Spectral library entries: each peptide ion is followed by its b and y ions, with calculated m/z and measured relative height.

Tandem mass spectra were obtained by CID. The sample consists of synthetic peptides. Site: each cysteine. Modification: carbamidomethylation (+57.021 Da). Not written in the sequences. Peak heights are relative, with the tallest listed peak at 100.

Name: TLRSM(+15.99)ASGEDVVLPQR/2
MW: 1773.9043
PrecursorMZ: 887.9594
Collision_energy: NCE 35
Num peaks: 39
303.178 1 y(2)
371.240 5 b(3)
400.230 15 y(3)
410.703 4 b(8)²⁺
458.272 6 b(4)
475.224 3 b(9)²⁺
478.264 3 y(8)²⁺
506.775 5 y(9)²⁺
513.314 13 y(4)
532.737 2 b(10)²⁺
550.291 6 y(10)²⁺
582.272 6 b(11)²⁺
605.308 4 b(5)
612.383 13 y(5)
631.806 8 b(12)²⁺
659.327 9 y(12)²⁺
676.345 9 b(6)
688.348 5 b(13)²⁺
711.451 100 y(6)
736.874 7 b(14)²⁺
763.377 13 b(7)
780.894 56 y(14)²⁺
820.398 4 b(8)
826.478 56 y(7)
837.436 11 y(15)²⁺
949.441 18 b(9)
955.521 4 y(8)
1012.542 12 y(9)
1064.468 65 b(10)
1099.574 15 y(10)
1163.536 6 b(11)
1170.611 8 y(11)
1262.604 8 b(12)
1317.647 5 y(12)
1375.689 22 b(13)
1404.679 5 y(13)
1472.741 2 b(14)
1560.780 1 y(14)
1600.800 6 b(15)

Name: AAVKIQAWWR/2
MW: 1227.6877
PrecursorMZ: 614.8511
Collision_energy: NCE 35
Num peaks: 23
175.119 1 y(1)
242.150 5 b(3)
242.168 5 b(5)²⁺
306.197 1 b(6)²⁺
361.198 11 y(2)
370.245 9 b(4)
373.690 1 y(5)²⁺
430.232 1 y(6)²⁺
483.329 27 b(5)
494.280 44 y(7)²⁺
527.795 2 b(9)²⁺
543.814 33 y(8)²⁺
547.278 18 y(3)
579.333 8 y(9)²⁺
618.315 2 y(4)
682.425 6 b(7)
746.373 86 y(5)
859.457 100 y(6)
868.504 7 b(8)
987.552 22 y(7)
1054.583 5 b(9)
1086.621 3 y(8)
1157.658 1 y(9)

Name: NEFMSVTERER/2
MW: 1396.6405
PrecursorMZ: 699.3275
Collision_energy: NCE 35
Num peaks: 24
244.093 13 b(2)
304.162 8 y(2)
345.680 2 y(5)²⁺
391.161 41 b(3)
395.214 2 y(6)²⁺
438.730 7 y(7)²⁺
460.263 22 y(3)
504.251 9 y(8)²⁺
522.202 6 b(4)
577.785 100 y(9)²⁺
589.305 3 y(4)
609.234 7 b(5)
612.272 7 b(10)²⁺
642.306 11 y(10)²⁺
690.353 79 y(5)
708.302 1 b(6)
789.421 6 y(6)
809.350 6 b(7)
876.453 7 y(7)
938.392 2 b(8)
1007.494 9 y(8)
1094.494 9 b(9)
1154.562 2 y(9)
1223.536 43 b(10)